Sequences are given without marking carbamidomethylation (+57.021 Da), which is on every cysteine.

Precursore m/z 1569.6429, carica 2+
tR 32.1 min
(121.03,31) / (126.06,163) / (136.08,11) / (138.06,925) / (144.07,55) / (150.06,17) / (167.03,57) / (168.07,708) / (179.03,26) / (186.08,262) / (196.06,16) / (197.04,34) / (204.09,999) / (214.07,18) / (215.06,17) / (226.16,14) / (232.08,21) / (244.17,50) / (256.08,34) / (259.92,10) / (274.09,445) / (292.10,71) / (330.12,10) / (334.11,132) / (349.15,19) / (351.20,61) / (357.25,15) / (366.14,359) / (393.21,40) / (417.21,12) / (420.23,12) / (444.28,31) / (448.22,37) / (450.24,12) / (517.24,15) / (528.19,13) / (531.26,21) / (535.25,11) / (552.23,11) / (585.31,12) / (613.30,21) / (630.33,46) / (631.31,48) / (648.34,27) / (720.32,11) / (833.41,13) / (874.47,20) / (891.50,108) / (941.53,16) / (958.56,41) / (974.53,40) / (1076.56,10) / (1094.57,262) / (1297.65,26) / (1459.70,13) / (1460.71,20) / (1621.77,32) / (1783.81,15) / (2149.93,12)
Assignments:
244.17 → y2
357.25 → y3
444.28 → y4
349.15 → b3
448.22 → b4
535.25 → b5
648.34 → b6
226.16 → y2-H2O
517.24 → b5-H2O
630.33 → b6-H2O
631.31 → b6-NH3
420.23 → a4
138.06 → HexNAc fragment oxonium
144.07 → HexNAc fragment oxonium
168.07 → HexNAc-2H2O oxonium
186.08 → HexNAc-H2O oxonium
204.09 → HexNAc oxonium
274.09 → NeuAc-H2O oxonium
292.10 → NeuAc oxonium
366.14 → HexHexNAc oxonium
528.19 → Hex2HexNAc oxonium
891.50 → Y0
1094.57 → Y1
1297.65 → Y2
1459.70 → Y3
1621.77 → Y4
1783.81 → Y5
136.08 → Y immonium
1460.71 → Y3+i
Peptide matches:
  YAN[+2245.7990]VSLPK at M+1 [90%]
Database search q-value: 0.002 | From protein: Serpin family A member 1 (SERPINA1, A0A5F5PRE7) | Residues the ladder does not order: Y1-N3, P7-K8

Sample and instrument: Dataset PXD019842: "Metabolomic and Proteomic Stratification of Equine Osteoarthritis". Organism(s): Equus caballus. Sample conditions: material: synovial fluid; extract: native (no depletion). Digestion was done with trypsin. What were the spectra measured on? Q Exactive.